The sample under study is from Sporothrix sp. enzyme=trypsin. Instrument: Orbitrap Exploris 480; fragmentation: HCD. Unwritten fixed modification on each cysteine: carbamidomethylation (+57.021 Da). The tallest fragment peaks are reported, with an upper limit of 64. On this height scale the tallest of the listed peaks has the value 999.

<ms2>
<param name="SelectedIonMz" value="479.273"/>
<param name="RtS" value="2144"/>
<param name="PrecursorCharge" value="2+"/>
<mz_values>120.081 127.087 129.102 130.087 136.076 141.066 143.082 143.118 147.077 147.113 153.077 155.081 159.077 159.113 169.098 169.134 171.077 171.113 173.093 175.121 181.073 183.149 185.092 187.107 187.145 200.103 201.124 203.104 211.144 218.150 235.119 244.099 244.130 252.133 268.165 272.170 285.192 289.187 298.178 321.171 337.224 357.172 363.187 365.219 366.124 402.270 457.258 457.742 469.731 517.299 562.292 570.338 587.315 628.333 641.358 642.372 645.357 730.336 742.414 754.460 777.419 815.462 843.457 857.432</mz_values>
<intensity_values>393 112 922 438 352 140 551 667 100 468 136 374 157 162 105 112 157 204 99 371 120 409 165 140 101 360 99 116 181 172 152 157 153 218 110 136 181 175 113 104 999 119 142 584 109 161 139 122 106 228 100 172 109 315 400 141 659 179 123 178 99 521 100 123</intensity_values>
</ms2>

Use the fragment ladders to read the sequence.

From precursor m/z 479.273 and charge 2+, the neutral mass comes to 956.531 Da.

y ions read from the C-terminal end; the starting point is water plus a proton (19.018):
y1 147.113: +128.095 = K
y2 218.150: +71.037 = A
y3 289.187: +71.037 = A
y4 402.270: +113.083 = L/I
y5 517.299: +115.029 = D
y6 645.357: +128.058 = Q
y8 815.462: +170.105 = possibly A + V, or G + L/I (order not shown)
Difference between MH+ and the last y ion: 142.08 = maybe A + A

b ladder from the N-terminus, baseline proton = 1.007:
b2 143.082: +142.075 = maybe A + A
b3 200.103: +57.021 = G

Across the two ladders, b 200.103 to the complement of y 645.357: 113.09 = L/I

What the steps support is <142.075>GLQDLAAK; they leave the rest open. Read L as L or I.

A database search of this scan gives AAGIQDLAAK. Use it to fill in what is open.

The gap of 142.075 is AA, calculated 142.074.
Total: 956.529 Da calculated, 956.531 Da from the precursor.

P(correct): 99%
Fragment annotation: y1+ = 147.11; y2+ = 218.15; y3+ = 289.19; y4+ = 402.27; y5+ = 517.30; y6+ = 645.36; y8+ = 815.46; b2+ = 143.08; b3+ = 200.10; y1-H2O+ = 129.10; y1-NH3+ = 130.09; y2-NH3+ = 201.12; y6-NH3+ = 628.33